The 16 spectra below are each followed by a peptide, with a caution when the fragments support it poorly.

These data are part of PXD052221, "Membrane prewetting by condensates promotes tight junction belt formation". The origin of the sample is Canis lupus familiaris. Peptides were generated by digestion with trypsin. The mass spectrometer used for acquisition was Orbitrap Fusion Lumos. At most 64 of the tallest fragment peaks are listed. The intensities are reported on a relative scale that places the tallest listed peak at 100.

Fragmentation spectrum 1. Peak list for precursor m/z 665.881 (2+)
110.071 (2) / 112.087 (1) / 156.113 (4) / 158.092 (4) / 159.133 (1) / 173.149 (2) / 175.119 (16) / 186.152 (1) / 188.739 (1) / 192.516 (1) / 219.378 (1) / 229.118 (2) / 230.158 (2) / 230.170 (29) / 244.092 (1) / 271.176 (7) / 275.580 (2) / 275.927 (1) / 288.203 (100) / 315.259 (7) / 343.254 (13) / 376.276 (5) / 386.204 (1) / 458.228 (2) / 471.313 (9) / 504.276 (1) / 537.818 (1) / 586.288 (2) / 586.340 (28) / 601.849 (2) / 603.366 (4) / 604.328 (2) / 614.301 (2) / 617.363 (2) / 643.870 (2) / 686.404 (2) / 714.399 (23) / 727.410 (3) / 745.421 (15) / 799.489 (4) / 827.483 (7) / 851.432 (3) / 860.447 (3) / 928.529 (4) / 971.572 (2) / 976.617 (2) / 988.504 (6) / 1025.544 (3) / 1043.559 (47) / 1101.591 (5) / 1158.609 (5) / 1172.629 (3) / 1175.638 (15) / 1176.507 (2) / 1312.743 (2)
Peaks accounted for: 175.119 (y1), 288.203 (y2), 504.276 (y4), 617.363 (y5), 745.421 (y6), 860.447 (y7), 988.504 (y8), 343.254 (b1), 471.313 (b2), 586.340 (b3), 714.399 (b4), 827.483 (b5), 928.529 (b6), 1043.559 (b7), 158.092 (y1-NH3), 271.176 (y2-NH3), 386.204 (y3-NH3), 727.410 (y6-H2O), 1025.544 (b7-H2O), 315.259 (a1), 686.404 (a4), 799.489 (a5), 229.118 (internal DL), 244.092 (internal QD), 458.228 (internal DQIT), 112.087 (immonium R-NH3), 230.170 (whole tag)
Shortlist:
* (tmt)-LQDQITDLR | very high, 99%
Precursor neutral mass: 1329.747 Da

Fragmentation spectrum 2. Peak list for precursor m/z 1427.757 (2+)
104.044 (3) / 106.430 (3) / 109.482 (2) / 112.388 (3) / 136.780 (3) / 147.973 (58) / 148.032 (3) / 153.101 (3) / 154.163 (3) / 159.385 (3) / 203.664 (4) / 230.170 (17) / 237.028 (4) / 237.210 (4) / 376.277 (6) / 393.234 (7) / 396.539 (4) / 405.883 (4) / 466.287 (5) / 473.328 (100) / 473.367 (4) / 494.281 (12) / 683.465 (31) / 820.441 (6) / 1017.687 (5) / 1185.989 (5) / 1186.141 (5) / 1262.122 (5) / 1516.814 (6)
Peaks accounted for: 376.277 (y1), 473.328 (y2), 683.465 (y4), 393.234 (b1), 494.281 (b2), 820.441 (b5), 466.287 (a2), 230.170 (whole tag)
Shortlist:
* (tmt)-YTPTQQGSM(ox)QVLVTYGGDPIPK(tmt) | high, 90%
Precursor neutral mass: 2853.499 Da

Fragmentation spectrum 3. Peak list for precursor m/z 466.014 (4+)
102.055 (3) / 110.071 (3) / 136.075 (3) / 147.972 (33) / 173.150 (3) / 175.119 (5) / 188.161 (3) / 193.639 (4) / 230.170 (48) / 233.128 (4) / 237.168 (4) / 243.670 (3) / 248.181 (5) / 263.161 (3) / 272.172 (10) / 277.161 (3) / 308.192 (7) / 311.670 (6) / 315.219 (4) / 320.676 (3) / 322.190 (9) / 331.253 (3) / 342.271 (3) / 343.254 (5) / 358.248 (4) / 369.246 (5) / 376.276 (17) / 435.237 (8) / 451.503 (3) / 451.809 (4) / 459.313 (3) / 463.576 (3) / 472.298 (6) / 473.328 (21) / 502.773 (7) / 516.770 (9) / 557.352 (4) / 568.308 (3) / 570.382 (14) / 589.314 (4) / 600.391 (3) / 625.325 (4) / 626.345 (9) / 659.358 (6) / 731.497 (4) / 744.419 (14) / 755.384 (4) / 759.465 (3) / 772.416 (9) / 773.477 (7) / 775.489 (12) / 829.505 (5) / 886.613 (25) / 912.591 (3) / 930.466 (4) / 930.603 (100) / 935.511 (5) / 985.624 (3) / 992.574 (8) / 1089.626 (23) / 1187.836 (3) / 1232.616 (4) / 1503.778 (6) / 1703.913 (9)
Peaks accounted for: 376.276 (y1), 473.328 (y2), 237.168 (y2(2+)), 315.219 (y3(2+)), 829.505 (y5), 992.574 (y6), 1089.626 (y7), 193.639 (b1(2+)), 322.190 (b3(2+)), 772.416 (b4), 435.237 (b5(2+)), 516.770 (b6(2+)), 1232.616 (b8), 463.576 (b9(3+)), 626.345 (b3-NH3), 755.384 (b4-NH3), 744.419 (a4), 102.055 (immonium E), 136.075 (immonium Y), 230.170 (whole tag)
Shortlist:
* (tmt)-RQEEPYAERPK(tmt) | very high, 99%
Precursor neutral mass: 1860.027 Da

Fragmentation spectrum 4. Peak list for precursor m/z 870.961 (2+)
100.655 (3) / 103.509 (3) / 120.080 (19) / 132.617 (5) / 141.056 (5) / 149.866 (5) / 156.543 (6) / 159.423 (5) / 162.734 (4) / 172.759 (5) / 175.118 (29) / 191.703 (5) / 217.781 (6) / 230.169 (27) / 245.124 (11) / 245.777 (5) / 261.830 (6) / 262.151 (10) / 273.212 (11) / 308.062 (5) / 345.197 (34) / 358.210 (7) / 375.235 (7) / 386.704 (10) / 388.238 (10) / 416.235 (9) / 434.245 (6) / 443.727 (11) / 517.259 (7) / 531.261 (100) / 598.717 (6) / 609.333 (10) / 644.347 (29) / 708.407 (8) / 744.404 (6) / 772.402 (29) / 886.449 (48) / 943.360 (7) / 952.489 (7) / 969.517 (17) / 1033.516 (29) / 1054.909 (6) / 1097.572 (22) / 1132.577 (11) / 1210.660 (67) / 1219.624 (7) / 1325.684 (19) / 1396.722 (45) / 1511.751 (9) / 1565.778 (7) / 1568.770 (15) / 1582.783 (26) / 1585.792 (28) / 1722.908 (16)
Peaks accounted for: 175.118 (y1), 262.151 (y2), 375.235 (y3), 609.333 (y5), 708.407 (y6), 969.517 (y8), 1097.572 (y9), 1210.660 (y10), 1325.684 (y11), 1396.722 (y12), 345.197 (b1), 416.235 (b2), 531.261 (b3), 644.347 (b4), 772.402 (b5), 886.449 (b6), 1033.516 (b7), 1132.577 (b8), 1219.624 (b9), 245.124 (y2-NH3), 358.210 (y3-NH3), 952.489 (y8-NH3), 388.238 (a2), 744.404 (a5), 120.080 (immonium F), 230.169 (whole tag)
Shortlist:
* (tmt)-DADIQNFVSFISR | very high, 99%
Precursor neutral mass: 1739.907 Da

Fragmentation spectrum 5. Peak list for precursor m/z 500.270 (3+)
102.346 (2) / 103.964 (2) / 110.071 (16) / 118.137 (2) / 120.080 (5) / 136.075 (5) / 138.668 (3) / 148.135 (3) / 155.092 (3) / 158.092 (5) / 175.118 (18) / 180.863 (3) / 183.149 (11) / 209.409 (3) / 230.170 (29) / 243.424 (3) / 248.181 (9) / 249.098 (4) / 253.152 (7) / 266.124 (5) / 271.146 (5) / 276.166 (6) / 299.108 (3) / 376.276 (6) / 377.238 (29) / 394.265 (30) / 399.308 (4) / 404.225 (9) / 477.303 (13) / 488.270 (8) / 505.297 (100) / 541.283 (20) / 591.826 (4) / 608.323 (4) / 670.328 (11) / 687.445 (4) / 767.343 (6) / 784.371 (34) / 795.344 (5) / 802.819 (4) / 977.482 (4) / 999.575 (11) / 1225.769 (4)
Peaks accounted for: 175.118 (y1), 276.166 (y2), 404.225 (y3), 541.283 (y4), 271.146 (y4(2+)), 670.328 (y5), 784.371 (y6), 377.238 (b1), 505.297 (b2), 158.092 (y1-NH3), 767.343 (y6-NH3), 977.482 (y8-NH3), 488.270 (b2-NH3), 477.303 (a2), 266.124 (internal HQ), 110.071 (immonium H), 120.080 (immonium F), 230.170 (whole tag)
Shortlist:
* (tmt)-FQPINEHQTR | very high, 99%
Precursor neutral mass: 1497.788 Da

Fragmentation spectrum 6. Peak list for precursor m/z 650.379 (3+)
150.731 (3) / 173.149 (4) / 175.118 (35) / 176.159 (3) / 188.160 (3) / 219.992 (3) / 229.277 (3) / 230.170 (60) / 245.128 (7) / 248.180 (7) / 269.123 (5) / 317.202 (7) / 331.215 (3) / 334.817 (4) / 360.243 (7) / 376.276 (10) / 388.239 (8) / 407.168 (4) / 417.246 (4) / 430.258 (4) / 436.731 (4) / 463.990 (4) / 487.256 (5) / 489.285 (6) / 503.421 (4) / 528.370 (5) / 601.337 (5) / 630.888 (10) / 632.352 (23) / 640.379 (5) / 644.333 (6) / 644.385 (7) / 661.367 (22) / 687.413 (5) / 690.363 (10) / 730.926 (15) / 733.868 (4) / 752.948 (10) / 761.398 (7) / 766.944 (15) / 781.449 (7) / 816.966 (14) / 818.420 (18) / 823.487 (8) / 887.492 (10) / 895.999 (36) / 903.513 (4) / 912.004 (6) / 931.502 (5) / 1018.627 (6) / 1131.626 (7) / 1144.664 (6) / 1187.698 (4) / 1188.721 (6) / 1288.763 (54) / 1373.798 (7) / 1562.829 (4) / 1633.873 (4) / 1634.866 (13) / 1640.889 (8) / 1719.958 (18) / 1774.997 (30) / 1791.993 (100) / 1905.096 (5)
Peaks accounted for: 175.118 (y1), 417.246 (y3), 661.367 (y5), 1018.627 (y6), 1188.721 (y8), 1373.798 (y11), 687.413 (y11(2+)), 730.926 (y12(2+)), 781.449 (y13(2+)), 816.966 (y14(2+)), 317.202 (b1), 388.239 (b2), 489.285 (b3), 690.363 (b6), 761.398 (b7), 818.420 (b8), 931.502 (b9), 1288.763 (b10), 766.944 (b12(2+)), 823.487 (b13(2+)), 1774.997 (b14), 644.333 (y5-NH3), 360.243 (a2), 903.513 (a9), 245.128 (internal PF), 487.256 (internal PFLE), 528.370 (internal GIK(tmt)), 230.170 (whole tag)
Shortlist:
* (tmt)-SATSGGAGIK(tmt)PFLER | very high, 99%
Precursor neutral mass: 1948.115 Da

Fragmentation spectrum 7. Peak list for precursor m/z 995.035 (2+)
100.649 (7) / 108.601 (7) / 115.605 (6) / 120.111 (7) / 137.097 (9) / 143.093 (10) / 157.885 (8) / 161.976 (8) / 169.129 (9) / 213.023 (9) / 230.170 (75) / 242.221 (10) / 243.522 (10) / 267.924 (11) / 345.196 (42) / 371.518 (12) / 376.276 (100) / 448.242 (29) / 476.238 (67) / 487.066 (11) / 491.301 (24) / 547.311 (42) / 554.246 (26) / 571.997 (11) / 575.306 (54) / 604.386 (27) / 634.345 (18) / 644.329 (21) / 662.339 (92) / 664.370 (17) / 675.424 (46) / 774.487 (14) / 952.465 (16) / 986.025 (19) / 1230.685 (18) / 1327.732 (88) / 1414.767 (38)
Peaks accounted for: 376.276 (y1), 491.301 (y2), 604.386 (y3), 675.424 (y4), 774.487 (y5), 1230.685 (y9), 1327.732 (y10), 664.370 (y10(2+)), 1414.767 (y11), 345.196 (b1), 476.238 (b2), 575.306 (b3), 662.339 (b4), 644.329 (b4-H2O), 448.242 (a2), 547.311 (a3), 634.345 (a4), 986.025 (parent-H2O(2+)), 554.246 (internal PPETE), 230.170 (whole tag)
Shortlist:
* (tmt)-DMVSPPETEVALDK(tmt) | very high, 99%
Precursor neutral mass: 1988.055 Da

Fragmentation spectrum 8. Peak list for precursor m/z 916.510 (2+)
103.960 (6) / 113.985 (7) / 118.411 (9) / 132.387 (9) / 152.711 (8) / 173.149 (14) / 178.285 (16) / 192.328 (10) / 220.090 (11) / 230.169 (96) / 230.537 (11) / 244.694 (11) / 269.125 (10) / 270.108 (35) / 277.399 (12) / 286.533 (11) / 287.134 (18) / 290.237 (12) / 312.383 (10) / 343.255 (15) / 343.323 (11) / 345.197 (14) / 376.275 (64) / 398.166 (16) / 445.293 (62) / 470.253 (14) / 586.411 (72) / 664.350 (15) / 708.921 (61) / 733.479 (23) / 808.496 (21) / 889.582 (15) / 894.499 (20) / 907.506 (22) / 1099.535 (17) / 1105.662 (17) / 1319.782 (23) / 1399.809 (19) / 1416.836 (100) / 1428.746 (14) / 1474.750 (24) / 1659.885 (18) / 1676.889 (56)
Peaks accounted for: 376.275 (y1), 586.411 (y3), 733.479 (y4), 889.582 (y5), 1105.662 (y7), 1319.782 (y9), 1416.836 (y10), 708.921 (y10(2+)), 1099.535 (b10), 1399.809 (y10-NH3), 270.108 (b3-H2O), 398.166 (b4-H2O), 907.506 (parent-H2O(2+)), 269.125 (internal GTQ-H2O), 287.134 (internal GTQ), 230.169 (whole tag)
Shortlist:
* (ac)-SGTQPTITDRFPLK(tmt) | very high, 99%
Precursor neutral mass: 1831.005 Da

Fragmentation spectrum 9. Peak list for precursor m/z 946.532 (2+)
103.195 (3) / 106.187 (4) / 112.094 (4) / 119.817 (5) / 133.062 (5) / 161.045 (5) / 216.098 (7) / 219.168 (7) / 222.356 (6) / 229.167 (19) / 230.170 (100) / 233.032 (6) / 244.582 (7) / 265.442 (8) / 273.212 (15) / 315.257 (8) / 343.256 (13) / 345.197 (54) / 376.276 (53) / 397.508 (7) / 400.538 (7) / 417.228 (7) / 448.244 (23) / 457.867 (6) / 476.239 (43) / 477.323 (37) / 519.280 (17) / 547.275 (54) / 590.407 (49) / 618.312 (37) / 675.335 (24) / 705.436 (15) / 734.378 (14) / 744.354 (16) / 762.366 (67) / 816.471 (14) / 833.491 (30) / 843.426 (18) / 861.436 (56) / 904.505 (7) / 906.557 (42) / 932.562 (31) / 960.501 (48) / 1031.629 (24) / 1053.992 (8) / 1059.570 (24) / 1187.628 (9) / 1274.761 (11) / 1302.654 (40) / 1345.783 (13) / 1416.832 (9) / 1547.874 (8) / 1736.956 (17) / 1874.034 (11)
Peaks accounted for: 376.276 (y1), 477.323 (y2), 590.407 (y3), 705.436 (y4), 833.491 (y5), 932.562 (y6), 1031.629 (y7), 1274.761 (y10), 1345.783 (y11), 1416.832 (y12), 1547.874 (y13), 345.197 (b1), 476.239 (b2), 547.275 (b3), 618.312 (b4), 675.335 (b5), 762.366 (b6), 861.436 (b7), 960.501 (b8), 1059.570 (b9), 1187.628 (b10), 1302.654 (b11), 816.471 (y5-NH3), 744.354 (b6-H2O), 843.426 (b7-H2O), 448.244 (a2), 519.280 (a3), 216.098 (internal AGS), 230.170 (whole tag)
Shortlist:
* (tmt)-DMAAGSVVVQDITK(tmt) | very high, 99%
Precursor neutral mass: 1891.049 Da

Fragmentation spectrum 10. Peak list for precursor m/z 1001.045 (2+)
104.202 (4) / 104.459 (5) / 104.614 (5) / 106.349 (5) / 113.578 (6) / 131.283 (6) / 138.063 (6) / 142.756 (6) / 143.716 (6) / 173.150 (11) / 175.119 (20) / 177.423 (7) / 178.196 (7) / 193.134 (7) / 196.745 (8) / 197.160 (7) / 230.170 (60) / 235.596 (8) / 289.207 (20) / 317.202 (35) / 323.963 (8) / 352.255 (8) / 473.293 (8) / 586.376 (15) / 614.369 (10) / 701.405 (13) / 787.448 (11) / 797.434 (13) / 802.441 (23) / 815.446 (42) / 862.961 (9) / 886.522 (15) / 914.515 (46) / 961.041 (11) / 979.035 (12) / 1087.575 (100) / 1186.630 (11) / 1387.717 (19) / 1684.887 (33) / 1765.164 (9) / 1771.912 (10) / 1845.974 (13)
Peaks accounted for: 175.119 (y1), 802.441 (y8), 1087.575 (y11), 1387.717 (y14), 1684.887 (y17), 317.202 (b1), 614.369 (b4), 701.405 (b5), 815.446 (b6), 914.515 (b7), 797.434 (b6-H2O), 289.207 (a1), 473.293 (a3), 586.376 (a4), 787.448 (a6), 886.522 (a7), 230.170 (whole tag)
Shortlist:
* (tmt)-SPSLSNVPSTPASTISAR | high, 90%
Precursor neutral mass: 2000.075 Da

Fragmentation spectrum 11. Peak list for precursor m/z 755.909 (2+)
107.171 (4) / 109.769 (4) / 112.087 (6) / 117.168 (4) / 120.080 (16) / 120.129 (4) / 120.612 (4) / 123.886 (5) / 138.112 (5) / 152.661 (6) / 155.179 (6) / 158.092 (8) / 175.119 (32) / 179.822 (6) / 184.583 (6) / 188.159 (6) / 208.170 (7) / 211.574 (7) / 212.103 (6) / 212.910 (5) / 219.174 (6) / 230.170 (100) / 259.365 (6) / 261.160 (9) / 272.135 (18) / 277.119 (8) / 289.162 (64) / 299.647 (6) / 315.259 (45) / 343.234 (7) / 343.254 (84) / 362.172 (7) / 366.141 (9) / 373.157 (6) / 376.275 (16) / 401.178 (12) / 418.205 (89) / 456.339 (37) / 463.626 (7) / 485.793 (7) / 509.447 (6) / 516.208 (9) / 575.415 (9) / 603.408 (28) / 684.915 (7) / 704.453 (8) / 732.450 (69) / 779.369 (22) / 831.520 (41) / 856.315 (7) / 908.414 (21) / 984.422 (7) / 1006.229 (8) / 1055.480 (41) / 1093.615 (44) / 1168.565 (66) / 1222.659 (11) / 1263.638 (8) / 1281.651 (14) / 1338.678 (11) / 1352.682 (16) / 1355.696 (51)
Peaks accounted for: 175.119 (y1), 289.162 (y2), 418.205 (y3), 779.369 (y6), 908.414 (y7), 1055.480 (y8), 1168.565 (y9), 343.254 (b1), 456.339 (b2), 603.408 (b3), 732.450 (b4), 831.520 (b5), 1093.615 (b7), 1222.659 (b8), 158.092 (y1-NH3), 272.135 (y2-NH3), 401.178 (y3-NH3), 516.208 (y4-NH3), 315.259 (a1), 575.415 (a3), 704.453 (a4), 261.160 (internal LF), 277.119 (internal FE), 362.172 (internal VFD), 112.087 (immonium R-NH3), 120.080 (immonium F), 230.170 (whole tag)
Shortlist:
* (tmt)-LLFEVFDENR | very high, 99%
Precursor neutral mass: 1509.803 Da

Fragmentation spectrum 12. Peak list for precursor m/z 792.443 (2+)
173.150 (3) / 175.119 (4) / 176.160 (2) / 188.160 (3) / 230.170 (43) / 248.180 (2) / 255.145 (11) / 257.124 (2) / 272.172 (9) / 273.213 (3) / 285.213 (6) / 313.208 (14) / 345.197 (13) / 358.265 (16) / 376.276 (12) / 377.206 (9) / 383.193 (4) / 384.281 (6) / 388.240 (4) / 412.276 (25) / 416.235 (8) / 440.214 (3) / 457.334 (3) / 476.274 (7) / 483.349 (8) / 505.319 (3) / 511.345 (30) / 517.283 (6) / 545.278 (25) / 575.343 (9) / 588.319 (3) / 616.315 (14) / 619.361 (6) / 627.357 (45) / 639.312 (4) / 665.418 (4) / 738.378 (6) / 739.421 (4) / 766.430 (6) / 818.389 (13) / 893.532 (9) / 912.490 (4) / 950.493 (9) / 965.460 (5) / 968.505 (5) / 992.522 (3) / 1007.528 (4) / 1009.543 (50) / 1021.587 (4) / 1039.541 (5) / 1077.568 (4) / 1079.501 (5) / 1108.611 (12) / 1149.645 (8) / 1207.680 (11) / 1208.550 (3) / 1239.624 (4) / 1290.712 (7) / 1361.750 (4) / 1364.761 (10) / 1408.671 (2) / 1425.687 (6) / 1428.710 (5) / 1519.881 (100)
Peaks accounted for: 175.119 (y1), 272.172 (y2), 627.357 (y6), 912.490 (y9), 1009.543 (y10), 1108.611 (y11), 1207.680 (y12), 377.206 (b1), 476.274 (b2), 575.343 (b3), 255.145 (y2-NH3), 992.522 (y10-NH3), 412.276 (b2-CH4SO), 511.345 (b3-CH4SO), 665.418 (b5-CH4SO), 893.532 (b7-CH4SO), 1021.587 (b9-CH4SO), 1149.645 (b10-CH4SO), 257.124 (internal GAQ), 383.193 (internal PGLD), 440.214 (internal PGLDG), 230.170 (whole tag)
Shortlist:
* (tmt)-M(ox)VVPGLDGAQVPR | very high, 99%
Precursor neutral mass: 1582.871 Da

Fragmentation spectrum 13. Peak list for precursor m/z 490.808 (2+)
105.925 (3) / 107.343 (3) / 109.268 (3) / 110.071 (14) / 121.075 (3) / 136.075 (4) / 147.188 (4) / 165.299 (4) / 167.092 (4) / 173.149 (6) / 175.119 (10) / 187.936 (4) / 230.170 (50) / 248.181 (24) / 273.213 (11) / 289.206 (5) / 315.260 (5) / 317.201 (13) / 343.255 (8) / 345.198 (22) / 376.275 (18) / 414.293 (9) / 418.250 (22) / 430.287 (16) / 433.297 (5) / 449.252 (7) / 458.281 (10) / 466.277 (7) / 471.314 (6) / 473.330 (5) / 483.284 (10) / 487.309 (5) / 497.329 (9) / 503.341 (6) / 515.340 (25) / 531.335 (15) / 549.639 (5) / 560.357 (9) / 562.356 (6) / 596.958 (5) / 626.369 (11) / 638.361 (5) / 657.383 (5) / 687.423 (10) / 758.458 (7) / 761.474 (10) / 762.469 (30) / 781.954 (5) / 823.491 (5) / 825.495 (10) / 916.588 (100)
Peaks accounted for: 175.119 (y1), 466.277 (y4), 638.361 (y6), 343.255 (b1), 414.293 (b2), 515.340 (b3), 449.252 (y4-NH3), 497.329 (b3-H2O), 315.260 (a1), 230.170 (whole tag)
Shortlist:
* (tmt)-LATPPPR | moderate, 80%
Precursor neutral mass: 979.601 Da

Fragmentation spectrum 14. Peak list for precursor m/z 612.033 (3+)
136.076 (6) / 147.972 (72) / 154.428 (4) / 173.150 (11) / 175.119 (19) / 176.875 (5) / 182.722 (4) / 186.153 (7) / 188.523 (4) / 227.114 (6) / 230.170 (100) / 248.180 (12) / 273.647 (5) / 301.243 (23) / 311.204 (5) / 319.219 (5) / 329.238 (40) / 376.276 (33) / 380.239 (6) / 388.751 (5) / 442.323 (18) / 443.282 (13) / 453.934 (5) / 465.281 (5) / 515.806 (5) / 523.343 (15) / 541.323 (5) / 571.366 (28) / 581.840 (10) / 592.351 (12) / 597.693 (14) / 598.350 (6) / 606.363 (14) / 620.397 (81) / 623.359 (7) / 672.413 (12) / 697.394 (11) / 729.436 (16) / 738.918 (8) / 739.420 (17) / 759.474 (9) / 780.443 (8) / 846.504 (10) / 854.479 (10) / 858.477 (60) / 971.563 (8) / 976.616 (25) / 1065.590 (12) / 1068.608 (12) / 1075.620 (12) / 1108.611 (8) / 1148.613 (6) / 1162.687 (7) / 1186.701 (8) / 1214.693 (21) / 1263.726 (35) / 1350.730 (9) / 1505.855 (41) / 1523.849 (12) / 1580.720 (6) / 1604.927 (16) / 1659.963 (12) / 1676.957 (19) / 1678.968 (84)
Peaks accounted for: 376.276 (y1), 523.343 (y2), 620.397 (y3), 388.751 (y4(2+)), 976.616 (y6), 1162.687 (y8), 581.840 (y8(2+)), 1263.726 (y9), 1505.855 (y11), 329.238 (b1), 442.323 (b2), 571.366 (b3), 672.413 (b4), 729.436 (b5), 858.477 (b6), 971.563 (b7), 1214.693 (b9), 759.474 (y4-NH3), 380.239 (y4-NH3(2+)), 846.504 (y5-NH3), 623.359 (y9-H2O(2+)), 301.243 (a1), 1186.701 (a9), 606.363 (parent-NH3(3+)), 230.170 (whole tag)
Shortlist:
* (tmt)-VLETGELSRPFK(tmt) | very high, 99%
Precursor neutral mass: 1833.077 Da

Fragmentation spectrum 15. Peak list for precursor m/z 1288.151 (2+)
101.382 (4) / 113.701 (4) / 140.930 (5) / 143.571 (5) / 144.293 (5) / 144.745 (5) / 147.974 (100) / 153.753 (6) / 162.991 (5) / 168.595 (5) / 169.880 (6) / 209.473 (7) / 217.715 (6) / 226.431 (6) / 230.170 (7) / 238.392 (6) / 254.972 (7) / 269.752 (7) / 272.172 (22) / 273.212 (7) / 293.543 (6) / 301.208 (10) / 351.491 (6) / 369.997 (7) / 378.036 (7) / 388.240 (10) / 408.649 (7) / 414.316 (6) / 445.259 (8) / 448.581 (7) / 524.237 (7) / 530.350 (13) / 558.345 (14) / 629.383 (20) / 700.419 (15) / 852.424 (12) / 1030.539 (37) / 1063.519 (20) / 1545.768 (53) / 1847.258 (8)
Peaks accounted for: 272.172 (y2), 852.424 (y8), 1063.519 (y10), 1545.768 (y15), 301.208 (b1), 388.240 (b2), 445.259 (b3), 558.345 (b4), 629.383 (b5), 700.419 (b6), 1030.539 (b9), 273.212 (a1), 530.350 (a4), 524.237 (internal PPEAE), 230.170 (whole tag)
Shortlist:
* (tmt)-ASGLAASQDPASVQPNGPPEAEPR | high, 90%
Precursor neutral mass: 2574.287 Da

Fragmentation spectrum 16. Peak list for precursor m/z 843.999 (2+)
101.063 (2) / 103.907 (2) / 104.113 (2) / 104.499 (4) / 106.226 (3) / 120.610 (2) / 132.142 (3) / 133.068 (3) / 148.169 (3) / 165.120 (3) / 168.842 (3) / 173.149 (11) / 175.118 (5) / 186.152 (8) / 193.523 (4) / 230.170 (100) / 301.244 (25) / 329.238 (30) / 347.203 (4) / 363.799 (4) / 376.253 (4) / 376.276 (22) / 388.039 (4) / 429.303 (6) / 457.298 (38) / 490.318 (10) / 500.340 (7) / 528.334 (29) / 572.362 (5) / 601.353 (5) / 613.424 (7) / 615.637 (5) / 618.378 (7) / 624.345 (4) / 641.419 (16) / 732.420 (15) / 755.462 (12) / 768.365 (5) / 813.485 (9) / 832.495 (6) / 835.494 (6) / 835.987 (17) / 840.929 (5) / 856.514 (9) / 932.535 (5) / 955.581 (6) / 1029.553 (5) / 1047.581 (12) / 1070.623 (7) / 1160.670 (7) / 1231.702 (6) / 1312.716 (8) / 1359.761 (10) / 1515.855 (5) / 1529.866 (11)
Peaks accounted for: 376.276 (y1), 490.318 (y2), 618.378 (y3), 732.420 (y4), 932.535 (y6), 329.238 (b1), 457.298 (b2), 528.334 (b3), 641.419 (b4), 755.462 (b5), 856.514 (b6), 955.581 (b7), 601.353 (y3-NH3), 1029.553 (y7-NH3), 301.244 (a1), 429.303 (a2), 500.340 (a3), 613.424 (a4), 835.494 (parent-NH3(2+)), 230.170 (whole tag)
Shortlist:
* (tmt)-VQALNTVNQNK(tmt) | very high, 99%
Precursor neutral mass: 1685.983 Da